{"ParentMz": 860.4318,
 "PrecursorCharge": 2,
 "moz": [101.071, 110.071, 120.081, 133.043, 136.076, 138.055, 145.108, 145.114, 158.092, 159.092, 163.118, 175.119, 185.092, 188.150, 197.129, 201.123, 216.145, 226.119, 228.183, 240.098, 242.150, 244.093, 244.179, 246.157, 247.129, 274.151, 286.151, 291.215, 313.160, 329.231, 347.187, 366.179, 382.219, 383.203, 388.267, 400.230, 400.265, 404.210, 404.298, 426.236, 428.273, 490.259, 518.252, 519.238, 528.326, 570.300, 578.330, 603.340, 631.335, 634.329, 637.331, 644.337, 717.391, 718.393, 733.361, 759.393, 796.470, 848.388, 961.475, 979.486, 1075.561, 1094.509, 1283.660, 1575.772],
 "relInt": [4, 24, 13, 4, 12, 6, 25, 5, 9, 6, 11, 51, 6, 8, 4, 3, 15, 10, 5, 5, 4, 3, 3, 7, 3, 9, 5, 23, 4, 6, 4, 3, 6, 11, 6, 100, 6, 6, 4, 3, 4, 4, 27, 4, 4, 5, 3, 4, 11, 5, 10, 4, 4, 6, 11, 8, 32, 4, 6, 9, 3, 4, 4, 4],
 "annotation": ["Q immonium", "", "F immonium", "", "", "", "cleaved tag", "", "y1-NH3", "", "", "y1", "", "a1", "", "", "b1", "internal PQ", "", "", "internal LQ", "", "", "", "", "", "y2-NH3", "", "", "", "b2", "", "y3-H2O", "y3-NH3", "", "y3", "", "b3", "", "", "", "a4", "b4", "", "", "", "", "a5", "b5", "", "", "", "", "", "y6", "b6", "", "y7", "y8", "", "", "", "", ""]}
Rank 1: [iTRAQ4plex]-AMGNLQIDFADPQR
ID confidence: near certain, 99%
Could also be: -
Mods: an iTRAQ 4-plex tag on the N-terminus
Formula: C71[13C]3H118N21[15N]O23S
Theoretical neutral mass: 1718.8532 Da
Precursor error: -2.4 ppm
Neutral mass: 1718.849 Da
Stretches of unproven order: F9-D11, P12-Q13

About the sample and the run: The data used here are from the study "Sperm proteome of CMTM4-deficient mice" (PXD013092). The analysed material came from Mus musculus. Proteins were proteolysed with trypsin. Instrument: Q Exactive.